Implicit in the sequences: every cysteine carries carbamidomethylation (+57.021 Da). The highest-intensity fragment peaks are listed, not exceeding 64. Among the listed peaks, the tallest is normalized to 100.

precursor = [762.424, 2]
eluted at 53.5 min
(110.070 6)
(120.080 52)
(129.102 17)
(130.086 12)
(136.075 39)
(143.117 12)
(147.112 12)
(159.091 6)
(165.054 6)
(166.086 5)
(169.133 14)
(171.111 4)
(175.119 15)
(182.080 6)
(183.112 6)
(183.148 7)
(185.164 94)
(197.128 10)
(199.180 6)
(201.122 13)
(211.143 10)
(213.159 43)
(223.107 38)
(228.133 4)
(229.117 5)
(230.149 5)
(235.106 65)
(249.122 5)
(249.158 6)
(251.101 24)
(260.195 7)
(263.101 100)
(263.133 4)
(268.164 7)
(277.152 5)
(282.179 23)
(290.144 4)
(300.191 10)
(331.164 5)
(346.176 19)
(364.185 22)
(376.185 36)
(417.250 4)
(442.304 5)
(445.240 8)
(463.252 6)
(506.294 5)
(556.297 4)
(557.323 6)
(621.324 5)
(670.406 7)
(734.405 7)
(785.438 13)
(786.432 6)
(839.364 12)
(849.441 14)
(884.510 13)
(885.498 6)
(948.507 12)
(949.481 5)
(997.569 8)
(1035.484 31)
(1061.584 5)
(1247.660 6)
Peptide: VISYLVDLDM(ox)VLK
Match confidence: near certain
Molecular formula: C70H118N14O21S
Theoretical neutral mass: 1522.8317 Da
Matched intensity: 42%
Bonds covered: 10 of 12
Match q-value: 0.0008
Measured neutral mass: 1522.833 Da
Residues whose order the peaks leave open: V1-I2, M10-V11
Interpreted peaks: 147.112 y1; 260.195 y2; 506.294 y4; 621.324 y5; 734.405 y6; 849.441 y7; 948.507 y8; 1061.584 y9; 213.159 b2; 300.191 b3; 463.252 b4; 129.102 y1-H2O; 130.086 y1-NH3; 442.304 y4-CH4SO; 557.323 y5-CH4SO; 670.406 y6-CH4SO; 785.438 y7-CH4SO; 884.510 y8-CH4SO; 282.179 b3-H2O; 445.240 b4-H2O; 885.498 b8-H2O; 185.164 a2; 346.176 int. ISY-H2O; 364.185 int. ISY; 136.075 Y immonium

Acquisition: Digestion protease: trypsin. Fragmentation by HCD.